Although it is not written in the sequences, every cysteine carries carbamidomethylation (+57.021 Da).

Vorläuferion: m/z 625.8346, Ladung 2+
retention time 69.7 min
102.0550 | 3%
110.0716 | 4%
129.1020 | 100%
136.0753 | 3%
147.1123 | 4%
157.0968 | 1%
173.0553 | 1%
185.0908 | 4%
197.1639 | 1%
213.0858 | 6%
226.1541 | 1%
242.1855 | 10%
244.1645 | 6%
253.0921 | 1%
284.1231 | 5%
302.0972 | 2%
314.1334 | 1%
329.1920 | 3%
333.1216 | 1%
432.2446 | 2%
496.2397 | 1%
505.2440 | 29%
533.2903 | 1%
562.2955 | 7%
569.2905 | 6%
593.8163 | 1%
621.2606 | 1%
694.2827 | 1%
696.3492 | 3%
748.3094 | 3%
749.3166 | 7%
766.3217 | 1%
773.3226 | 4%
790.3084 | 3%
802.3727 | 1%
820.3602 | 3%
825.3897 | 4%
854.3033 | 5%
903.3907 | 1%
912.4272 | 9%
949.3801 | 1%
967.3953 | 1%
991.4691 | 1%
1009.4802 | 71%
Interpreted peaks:
- y1-H2O, 129.1020
- y9, 1009.4802
- y9^2+, 505.2440
- b2, 242.1855
- y8, 912.4272
- y10^2+, 569.2905
- y2, 244.1645
- internal-PS, 185.0908
- y1, 147.1123
- y7, 825.3897
- Y immonium, 136.0753
- y6, 696.3492
- E immonium, 102.0550
- y4, 432.2446
- internal-PSE, 314.1334
- y9-H2O, 991.4691
- internal-PS-CO, 157.0968
- y2-H2O, 226.1541
- y5, 533.2903
- y9-H2O^2+, 496.2397
Suggested sequence: LKPSEYTTSPK
Chance of being right: 99%
Modifications: none
Chemical formula: C56H91N13O19
Calculated mass: 1249.6554 Da
Mass error: -0.6 ppm
Bond coverage: 9 of 10
Species: Homo sapiens
Precursor neutral mass: 1249.655 Da
Order not fixed by the main ion series: T8-S9

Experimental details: Organism: Homo sapiens. Sample conditions: fraction: 09. Tandem mass spectra were obtained by HCD.